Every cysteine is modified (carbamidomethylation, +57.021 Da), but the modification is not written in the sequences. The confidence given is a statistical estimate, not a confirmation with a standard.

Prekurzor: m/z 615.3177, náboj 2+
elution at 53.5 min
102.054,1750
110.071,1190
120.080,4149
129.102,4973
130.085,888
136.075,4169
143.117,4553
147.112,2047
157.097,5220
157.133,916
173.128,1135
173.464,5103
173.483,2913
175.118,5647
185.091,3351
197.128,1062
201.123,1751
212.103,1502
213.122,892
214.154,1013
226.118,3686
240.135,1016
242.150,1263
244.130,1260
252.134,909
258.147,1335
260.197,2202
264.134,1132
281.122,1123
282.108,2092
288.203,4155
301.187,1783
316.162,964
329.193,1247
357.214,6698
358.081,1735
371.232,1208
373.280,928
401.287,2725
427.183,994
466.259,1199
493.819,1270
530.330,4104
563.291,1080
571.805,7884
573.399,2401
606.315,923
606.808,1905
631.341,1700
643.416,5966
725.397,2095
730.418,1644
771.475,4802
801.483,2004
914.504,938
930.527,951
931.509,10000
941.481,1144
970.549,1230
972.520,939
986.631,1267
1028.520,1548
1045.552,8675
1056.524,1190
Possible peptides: {"SPNCQLEILR": "99%"}
Modifications: only the fixed ones | Elemental formula: C51H88N16O17S | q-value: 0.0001
Annotation: y1 at 175.118, y2 at 288.203, y3 at 401.287, y4 at 530.330, y5 at 643.416, y6 at 771.475, y7 at 931.509, y7²⁺ at 466.259, y8 at 1045.552, y9²⁺ at 571.805, b2 at 185.091, y8-NH3 at 1028.520, y9-NH3²⁺ at 563.291, b3-H2O at 281.122, b3-NH3 at 282.108, a2 at 157.097, parent-H2O²⁺ at 606.315, parent-NH3²⁺ at 606.808, int PN at 212.103, int QL-CO at 214.154, int QL at 242.150, Imm-E at 102.054

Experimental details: Species sampled: Labeo rohita. Conditions of this sample: material: intestine tissue; treatment: vehicle (PBS injection); time: 48 hours post infection. Protein cleavage by trypsin. Fragmentation was carried out by HCD, with Orbitrap Fusion as the instrument.